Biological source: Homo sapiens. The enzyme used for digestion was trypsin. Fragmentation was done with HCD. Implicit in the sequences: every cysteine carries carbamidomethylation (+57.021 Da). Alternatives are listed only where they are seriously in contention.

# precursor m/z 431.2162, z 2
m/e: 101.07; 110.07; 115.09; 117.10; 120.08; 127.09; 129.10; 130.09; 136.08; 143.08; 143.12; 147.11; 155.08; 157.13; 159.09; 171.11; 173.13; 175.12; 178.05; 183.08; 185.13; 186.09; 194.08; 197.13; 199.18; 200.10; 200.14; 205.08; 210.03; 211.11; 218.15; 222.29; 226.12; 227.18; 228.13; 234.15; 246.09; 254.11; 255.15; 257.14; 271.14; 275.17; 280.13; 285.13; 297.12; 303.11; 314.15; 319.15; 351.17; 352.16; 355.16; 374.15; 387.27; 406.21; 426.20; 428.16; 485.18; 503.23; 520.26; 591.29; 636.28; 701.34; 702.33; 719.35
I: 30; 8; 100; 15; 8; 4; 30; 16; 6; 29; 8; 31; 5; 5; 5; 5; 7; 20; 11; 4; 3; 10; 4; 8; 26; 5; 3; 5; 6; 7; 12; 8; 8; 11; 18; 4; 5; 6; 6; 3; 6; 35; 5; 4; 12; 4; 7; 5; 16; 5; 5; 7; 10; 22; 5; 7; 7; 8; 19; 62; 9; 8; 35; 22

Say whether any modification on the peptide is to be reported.
Yes, the peptide has carbamylation on the N-terminus.

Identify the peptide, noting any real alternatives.
(carb)-VQANMGAK
Certainty: 0.99
Other possibilities: none close

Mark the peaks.
115.09 -> a1; 591.29 -> y6; 702.33 -> y7-NH3; 275.17 -> y3; 147.11 -> y1; 129.10 -> y1-H2O; 101.07 -> Imm-Q; 143.08 -> b1; 406.21 -> y4; 719.35 -> y7; 520.26 -> y5; 130.09 -> y1-NH3; 218.15 -> y2; 186.09 -> int. AN; 503.23 -> y5-NH3; 374.15 -> int. ANMG; 314.15 -> int. QAN; 254.11 -> b2-NH3; 271.14 -> b2; 200.10 -> int. QA; 246.09 -> int. NM; 303.11 -> int. NMG; 200.14 -> y2-H2O

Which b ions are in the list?
b1 and b2.

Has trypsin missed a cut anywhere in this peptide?
None present.